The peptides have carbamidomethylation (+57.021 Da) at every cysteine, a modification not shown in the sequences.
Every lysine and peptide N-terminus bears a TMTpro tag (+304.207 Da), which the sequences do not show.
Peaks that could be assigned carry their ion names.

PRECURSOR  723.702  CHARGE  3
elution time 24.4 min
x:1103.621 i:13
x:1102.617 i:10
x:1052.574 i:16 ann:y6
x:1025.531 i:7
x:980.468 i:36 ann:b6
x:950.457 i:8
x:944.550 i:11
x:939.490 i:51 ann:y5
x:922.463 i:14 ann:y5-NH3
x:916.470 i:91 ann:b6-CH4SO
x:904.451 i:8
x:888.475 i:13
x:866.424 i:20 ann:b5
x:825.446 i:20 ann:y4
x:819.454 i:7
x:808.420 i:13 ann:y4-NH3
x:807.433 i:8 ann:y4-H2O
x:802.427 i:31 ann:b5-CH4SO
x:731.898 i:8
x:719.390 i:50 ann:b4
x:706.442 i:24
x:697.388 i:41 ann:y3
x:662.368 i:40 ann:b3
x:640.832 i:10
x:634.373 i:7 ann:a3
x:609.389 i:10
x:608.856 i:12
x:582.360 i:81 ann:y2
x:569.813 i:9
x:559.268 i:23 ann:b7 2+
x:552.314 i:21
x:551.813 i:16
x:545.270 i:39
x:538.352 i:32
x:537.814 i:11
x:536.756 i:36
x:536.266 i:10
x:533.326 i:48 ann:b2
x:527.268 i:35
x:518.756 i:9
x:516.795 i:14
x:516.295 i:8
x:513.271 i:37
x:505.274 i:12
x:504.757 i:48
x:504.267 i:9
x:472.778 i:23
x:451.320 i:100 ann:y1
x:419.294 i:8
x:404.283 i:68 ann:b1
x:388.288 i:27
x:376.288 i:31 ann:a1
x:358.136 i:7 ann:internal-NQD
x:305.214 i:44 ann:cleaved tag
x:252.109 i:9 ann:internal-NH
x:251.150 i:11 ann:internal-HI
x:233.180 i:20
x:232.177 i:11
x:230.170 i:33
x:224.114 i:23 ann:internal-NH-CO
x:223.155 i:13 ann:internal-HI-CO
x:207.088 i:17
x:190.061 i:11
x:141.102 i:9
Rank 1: VEEGM(ox)NHINQDMK, 99%
PTMs: oxidation on M5
Molecular formula: C78[13C]14H151N21[15N]4O30S2
Monoisotopic mass: 2168.0851 Da
Share of listed intensity explained: 58%
Bonds covered: 12 of 12
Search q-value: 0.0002
Measured neutral mass: 2168.084 Da
Residues the ladder does not order: none
Looks chimeric with: RPISADSAIMNPASK (3+), giving y2 = 538.352, y3 = 609.389, y4 = 706.442, b6 = 944.550, b8 = 1102.617

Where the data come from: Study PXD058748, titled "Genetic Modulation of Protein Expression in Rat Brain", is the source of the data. Species of origin: Rattus norvegicus. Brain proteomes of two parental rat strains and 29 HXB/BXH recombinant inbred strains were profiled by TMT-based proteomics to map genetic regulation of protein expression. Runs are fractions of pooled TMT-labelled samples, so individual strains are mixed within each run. Recorded for this sample: material: whole brain. Protein cleavage by trypsin. Run on Orbitrap Fusion, fragmented with HCD.